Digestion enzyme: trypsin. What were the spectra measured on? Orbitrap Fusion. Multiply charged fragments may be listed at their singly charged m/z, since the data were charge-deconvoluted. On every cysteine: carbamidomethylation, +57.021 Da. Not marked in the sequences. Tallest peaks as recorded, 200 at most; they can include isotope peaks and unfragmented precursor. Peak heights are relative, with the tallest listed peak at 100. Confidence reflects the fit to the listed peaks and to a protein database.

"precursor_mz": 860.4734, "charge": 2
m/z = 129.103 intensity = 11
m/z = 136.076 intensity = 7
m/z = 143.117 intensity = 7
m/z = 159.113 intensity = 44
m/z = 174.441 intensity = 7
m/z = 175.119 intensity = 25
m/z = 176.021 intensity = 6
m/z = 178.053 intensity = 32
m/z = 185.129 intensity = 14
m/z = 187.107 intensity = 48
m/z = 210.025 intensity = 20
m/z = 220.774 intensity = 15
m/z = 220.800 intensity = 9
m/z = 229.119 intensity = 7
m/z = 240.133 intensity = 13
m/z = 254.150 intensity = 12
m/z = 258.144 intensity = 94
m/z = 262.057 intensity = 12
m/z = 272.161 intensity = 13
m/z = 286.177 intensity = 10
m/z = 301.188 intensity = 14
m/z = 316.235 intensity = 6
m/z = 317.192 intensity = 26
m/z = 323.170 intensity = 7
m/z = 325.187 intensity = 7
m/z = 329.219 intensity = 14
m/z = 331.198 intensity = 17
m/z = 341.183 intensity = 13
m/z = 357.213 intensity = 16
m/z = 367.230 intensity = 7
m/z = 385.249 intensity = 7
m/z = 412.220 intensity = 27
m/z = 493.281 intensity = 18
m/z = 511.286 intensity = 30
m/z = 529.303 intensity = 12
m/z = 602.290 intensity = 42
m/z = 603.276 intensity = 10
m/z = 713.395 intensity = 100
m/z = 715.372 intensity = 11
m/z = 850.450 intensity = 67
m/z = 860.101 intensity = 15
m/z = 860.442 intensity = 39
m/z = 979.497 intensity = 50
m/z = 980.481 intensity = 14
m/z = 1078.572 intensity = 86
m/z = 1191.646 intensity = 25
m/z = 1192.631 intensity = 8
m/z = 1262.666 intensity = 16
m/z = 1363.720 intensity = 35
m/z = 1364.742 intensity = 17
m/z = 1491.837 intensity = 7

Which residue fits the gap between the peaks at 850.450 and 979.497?
It works out to 129.047, which fits glutamate (E) (residue mass 129.043).

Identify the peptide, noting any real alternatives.
SVAVTAIVEHPALDAAR
Confidence: near certain

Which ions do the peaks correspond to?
[(713.395, "y7"), (258.144, "b3"), (1078.572, "y10"), (850.450, "y8"), (979.497, "y9"), (187.107, "b2"), (159.113, "a2"), (1363.720, "y13"), (511.286, "b6-18"), (317.192, "y3"), (1191.646, "y11"), (175.119, "y1"), (357.213, "b4"), (185.129, "int. AI"), (329.219, "a4"), (272.161, "int. AVT"), (240.133, "b3-18"), (529.303, "b6"), (254.150, "int. AVT-18"), (286.177, "int. TAI"), (229.119, "int. VE")]

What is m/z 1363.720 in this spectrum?
The peak at m/z 1363.720 is the ion y13, which here means the last 13 residues (TAIVEHPALDAAR), charge 1+.

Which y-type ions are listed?
y1, y3, y7, y8, y9, y10, y11 and y13.

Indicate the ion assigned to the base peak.
Ion y7 is the peak at m/z 713.395: the last 7 residues (PALDAAR), charge 1+.